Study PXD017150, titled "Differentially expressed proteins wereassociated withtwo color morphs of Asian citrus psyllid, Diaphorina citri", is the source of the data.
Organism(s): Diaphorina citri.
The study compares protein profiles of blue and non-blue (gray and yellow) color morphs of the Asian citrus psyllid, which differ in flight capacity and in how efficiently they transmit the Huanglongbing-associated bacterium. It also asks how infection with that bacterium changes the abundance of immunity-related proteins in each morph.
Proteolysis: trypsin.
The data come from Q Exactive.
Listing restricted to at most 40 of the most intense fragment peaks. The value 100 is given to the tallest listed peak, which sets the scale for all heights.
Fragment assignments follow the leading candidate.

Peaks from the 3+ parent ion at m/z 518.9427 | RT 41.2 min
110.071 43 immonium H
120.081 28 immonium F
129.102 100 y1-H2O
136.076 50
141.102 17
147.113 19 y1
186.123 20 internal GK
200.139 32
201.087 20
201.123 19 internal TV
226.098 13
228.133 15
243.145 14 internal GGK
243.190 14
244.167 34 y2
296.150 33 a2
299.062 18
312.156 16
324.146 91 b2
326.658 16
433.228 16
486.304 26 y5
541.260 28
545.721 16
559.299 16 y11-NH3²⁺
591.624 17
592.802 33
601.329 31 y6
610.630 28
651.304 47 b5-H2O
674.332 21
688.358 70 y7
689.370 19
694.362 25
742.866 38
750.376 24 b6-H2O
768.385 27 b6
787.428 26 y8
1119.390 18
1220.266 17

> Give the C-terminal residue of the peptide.
Lysine (K).

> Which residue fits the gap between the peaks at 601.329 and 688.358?
The match is serine (S): gap 87.029, residue mass 87.032.

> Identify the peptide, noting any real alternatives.
HWPFTVVSDGGKPK
Confidence: secure

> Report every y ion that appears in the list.
y1, y2, y5, y6, y7 and y8.

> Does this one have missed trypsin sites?
Zero missed sites.

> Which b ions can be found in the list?
b2 and b6.

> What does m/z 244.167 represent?
The ion y2 gives the peak at m/z 244.167; it corresponds to the last 2 residues (PK), charge 1+.